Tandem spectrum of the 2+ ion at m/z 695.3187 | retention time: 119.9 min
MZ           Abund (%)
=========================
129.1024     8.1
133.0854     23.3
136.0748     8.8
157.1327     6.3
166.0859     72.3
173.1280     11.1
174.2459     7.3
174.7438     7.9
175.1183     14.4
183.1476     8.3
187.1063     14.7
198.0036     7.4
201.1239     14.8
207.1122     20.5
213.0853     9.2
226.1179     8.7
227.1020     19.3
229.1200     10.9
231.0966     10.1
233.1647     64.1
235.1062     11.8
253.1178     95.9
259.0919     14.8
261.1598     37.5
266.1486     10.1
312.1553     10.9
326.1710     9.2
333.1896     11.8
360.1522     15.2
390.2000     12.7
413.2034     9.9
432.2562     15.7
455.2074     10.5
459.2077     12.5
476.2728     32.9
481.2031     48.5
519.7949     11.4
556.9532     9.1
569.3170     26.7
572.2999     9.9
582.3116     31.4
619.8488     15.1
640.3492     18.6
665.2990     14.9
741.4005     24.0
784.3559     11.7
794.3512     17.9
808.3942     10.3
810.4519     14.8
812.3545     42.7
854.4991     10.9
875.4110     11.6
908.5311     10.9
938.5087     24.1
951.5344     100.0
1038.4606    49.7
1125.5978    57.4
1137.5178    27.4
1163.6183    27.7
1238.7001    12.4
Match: DDLHPSFPEVSF
Posterior probability: 99%
Could also be: none
Molecular formula: C64H88N14O21
Calculated mass: 1388.6248 Da
Bonds covered: 5 of 11
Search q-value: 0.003
From protein: Insulin receptor (INSR, P06213)
Species: Homo sapiens
Measured neutral mass: 1388.623 Da
Peak labels:
m/z 166.0859: y1
m/z 253.1178: y2
m/z 481.2031: b4
m/z 812.3545: b7
m/z 455.2074: b8++
m/z 1137.5178: b10
m/z 235.1062: y2-H2O
m/z 794.3512: b7-H2O
m/z 784.3559: a7
m/z 326.1710: internal-PEV
m/z 413.2034: internal-PEVS

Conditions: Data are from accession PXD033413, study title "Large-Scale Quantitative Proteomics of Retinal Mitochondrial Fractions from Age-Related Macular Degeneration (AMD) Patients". The sample was prepared from Homo sapiens. Experimental condition: material: retinal pigment epithelium, organelle-enriched fraction; clinical group: no AMD (Minnesota Grading System stage 1). Proteins were digested with trypsin. The instrument used was Orbitrap Fusion Lumos.